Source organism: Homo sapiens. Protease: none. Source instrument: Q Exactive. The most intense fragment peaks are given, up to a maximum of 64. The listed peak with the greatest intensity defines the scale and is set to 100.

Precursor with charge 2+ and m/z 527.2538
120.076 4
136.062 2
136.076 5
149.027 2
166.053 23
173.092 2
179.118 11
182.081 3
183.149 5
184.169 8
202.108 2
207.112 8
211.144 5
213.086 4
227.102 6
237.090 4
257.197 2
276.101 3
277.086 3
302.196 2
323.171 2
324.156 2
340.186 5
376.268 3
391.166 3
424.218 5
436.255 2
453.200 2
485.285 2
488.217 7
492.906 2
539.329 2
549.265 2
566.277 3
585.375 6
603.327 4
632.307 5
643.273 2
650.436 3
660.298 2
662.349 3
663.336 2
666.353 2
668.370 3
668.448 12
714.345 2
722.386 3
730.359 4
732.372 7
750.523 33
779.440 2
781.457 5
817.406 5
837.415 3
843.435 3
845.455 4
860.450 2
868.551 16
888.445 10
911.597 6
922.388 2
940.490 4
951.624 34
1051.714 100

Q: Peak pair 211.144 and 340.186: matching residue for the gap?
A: With a residue mass of 129.043, glutamate (E) matches the gap of 129.042.

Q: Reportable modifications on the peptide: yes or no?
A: Yes, oxidation on M10.

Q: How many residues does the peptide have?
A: 10 residues.

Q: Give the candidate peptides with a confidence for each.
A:
1. LPEPEPPGAM(ox): confident, 99%

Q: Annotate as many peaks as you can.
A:
* 166.05 = y1
* 173.09 = y2-CH4SO
* 183.15 = a2
* 211.14 = b2
* 237.09 = y2
* 276.10 = y3-H2O
* 340.19 = b3
* 391.17 = y4
* 424.22 = y5-CH4SO
* 488.22 = y5
* 566.28 = b5
* 663.34 = b6
* 817.41 = b8
* 860.45 = a9
* 888.45 = b9
* 922.39 = y9-H2O

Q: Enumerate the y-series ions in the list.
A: y1, y2, y4 and y5.

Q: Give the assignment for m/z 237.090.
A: Peak m/z 237.090 -> y2: the last 2 residues (AM), charge 1+.